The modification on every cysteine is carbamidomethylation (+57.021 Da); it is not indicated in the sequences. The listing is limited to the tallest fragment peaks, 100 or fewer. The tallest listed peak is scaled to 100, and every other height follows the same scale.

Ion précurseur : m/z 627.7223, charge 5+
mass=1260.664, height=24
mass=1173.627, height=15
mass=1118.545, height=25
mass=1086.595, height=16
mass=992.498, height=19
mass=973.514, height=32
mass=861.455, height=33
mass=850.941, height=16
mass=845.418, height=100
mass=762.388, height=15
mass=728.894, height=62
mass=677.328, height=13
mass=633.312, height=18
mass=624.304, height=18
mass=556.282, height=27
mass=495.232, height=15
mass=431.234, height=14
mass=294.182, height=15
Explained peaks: [(294.182, "y2"), (677.328, "y5"), (845.418, "y7"), (973.514, "y8"), (1086.595, "y9"), (1173.627, "y10"), (1260.664, "y11"), (728.894, "y13^2"), (495.232, "b4"), (762.388, "b7"), (861.455, "b8"), (431.234, "b8^2"), (992.498, "b9"), (633.312, "b11^2")]
Candidate: DKNHPAVVMWSVANEPVSSLKPAGYYFK (90%)
Modified residues: none | Elemental formula: C145H216N36O40S | Precursor error: +1.8 ppm | Cleavages seen: 13 of 27 | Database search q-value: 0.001 | From protein: Beta-glucuronidase (Gusb, P06760) | Organism: Rattus norvegicus | Observed mass: 3133.575 Da

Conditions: Taxon: Rattus norvegicus. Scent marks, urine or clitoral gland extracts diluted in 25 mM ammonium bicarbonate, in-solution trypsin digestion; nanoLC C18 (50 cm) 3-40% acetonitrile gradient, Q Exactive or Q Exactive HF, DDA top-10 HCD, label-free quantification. Recorded for this sample: method: nanoLC-MS/MS, data-dependent acquisition, label-free. The enzyme used for digestion was trypsin.